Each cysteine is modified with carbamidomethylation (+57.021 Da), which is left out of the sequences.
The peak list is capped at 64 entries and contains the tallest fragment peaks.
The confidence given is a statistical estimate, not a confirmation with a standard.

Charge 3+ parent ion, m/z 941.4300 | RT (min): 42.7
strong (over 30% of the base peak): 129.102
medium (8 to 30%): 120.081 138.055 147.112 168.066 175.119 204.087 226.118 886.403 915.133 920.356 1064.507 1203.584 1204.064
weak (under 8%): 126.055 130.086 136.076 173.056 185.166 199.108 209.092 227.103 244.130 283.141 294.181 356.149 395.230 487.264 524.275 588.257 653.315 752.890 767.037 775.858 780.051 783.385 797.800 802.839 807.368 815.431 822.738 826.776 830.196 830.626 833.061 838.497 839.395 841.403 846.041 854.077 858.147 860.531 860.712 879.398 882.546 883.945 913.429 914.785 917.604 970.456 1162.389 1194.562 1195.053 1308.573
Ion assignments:
y1+ +K 147.112
y2+ +F 294.181
y3+ +T 395.230
y4+ +E 524.275
y5+ +E 653.315
y6+ +W 839.395
y9+ +PGA 1064.507
y11+ +DE 1308.573
b2+ +DG 173.056
b16++ 879.398
y1-H2O+ 129.102
y1-NH3+ 130.086
y21-H2O++ 1194.562
y21-NH3++ 1195.053
imm. F 120.081
Matches:
1) DGDKPEETQGKAEKDEPGAWEETFK with an M+1 precursor (80%)
2) DGDKPEETQ[+0.9840]GKAEKDEPGAWEETFK (10%)
The 1 Da shift has two readings: isotope or deamidation.
Protein match: Neutral alpha-glucosidase AB (GANAB, Q14697)
Residues: 207-231
Organism: Homo sapiens

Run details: Organism: Homo sapiens. Sample details: material: peripheral blood mononuclear cells; treatment: inflammatory stimulation; extract: cytoplasmic protein fraction; method: Q Exactive, shotgun LC-MS/MS. Digestion: trypsin. MS2 fragmentation method: HCD.